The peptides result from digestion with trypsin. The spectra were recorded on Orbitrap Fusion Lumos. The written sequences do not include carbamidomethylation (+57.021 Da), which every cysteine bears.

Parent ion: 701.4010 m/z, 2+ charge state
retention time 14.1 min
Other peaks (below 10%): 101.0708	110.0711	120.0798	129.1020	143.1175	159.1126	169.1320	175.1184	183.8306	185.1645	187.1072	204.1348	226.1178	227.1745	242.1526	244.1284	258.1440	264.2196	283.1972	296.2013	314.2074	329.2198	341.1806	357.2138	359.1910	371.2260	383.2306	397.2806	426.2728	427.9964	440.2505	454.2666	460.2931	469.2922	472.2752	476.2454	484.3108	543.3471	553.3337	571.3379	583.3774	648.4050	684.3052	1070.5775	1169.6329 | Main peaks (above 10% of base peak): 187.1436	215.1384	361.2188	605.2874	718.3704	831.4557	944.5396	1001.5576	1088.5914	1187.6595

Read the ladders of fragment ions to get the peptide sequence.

With m/z 701.4010 and charge 2+, the precursor has a neutral mass of 1400.787 Da.

In the y series, reading runs from the C-terminus and begins at water plus a proton (19.018):
y1 175.1184: +156.1006 = R
y3 361.2188: +186.1004 = a gap, perhaps S + V
y4 476.2454: +115.0266 = D
y5 605.2874: +129.0420 = E
y6 718.3704: +113.0830 = L/I
y7 831.4557: +113.0853 = L/I
y8 944.5396: +113.0839 = L/I
y9 1001.5576: +57.0180 = G
y10 1088.5914: +87.0338 = S
y11 1187.6595: +99.0681 = V
MH+ - last y ion: 214.14 = a gap, perhaps L/I + T

In the b series, reading runs from the N-terminus and begins at a proton (1.007):
b2 215.1384: +214.1311 = a gap, perhaps L/I + T
b3 314.2074: +99.0690 = V
b ion 571.3379: +257.1305 = a gap, perhaps A + W, or E + K, or R + T

Result: <214.1311>VSGLLLED<186.1004>R, incomplete where a mass is shown. Mass does not tell L from I, so L stands for either.

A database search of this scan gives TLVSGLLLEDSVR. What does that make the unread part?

- TL: calculated 214.132, observed 214.1311
- SV: calculated 186.100, observed 186.1004
Calculated mass 1400.787 Da; observed 1400.787 Da.

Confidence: near certain
What each peak is: internal VS-CO at 159.1126; y1 at 175.1184; internal VS at 187.1072; a2 at 187.1436; b2 at 215.1384; internal VSG-H2O at 226.1178; internal LL at 227.1745; internal VSG at 244.1284; internal SGL at 258.1440; b3 at 314.2074; internal LVSG at 357.2138; y3 at 361.2188; internal SGLL at 371.2260; b4-H2O at 383.2306; internal GLLL at 397.2806; b5-H2O at 440.2505; y4 at 476.2454; a6 at 543.3471; b6-H2O at 553.3337; b6 at 571.3379; y5 at 605.2874; y6 at 718.3704; y7 at 831.4557; y8 at 944.5396; y9 at 1001.5576; y10-H2O at 1070.5775; y10 at 1088.5914; y11 at 1187.6595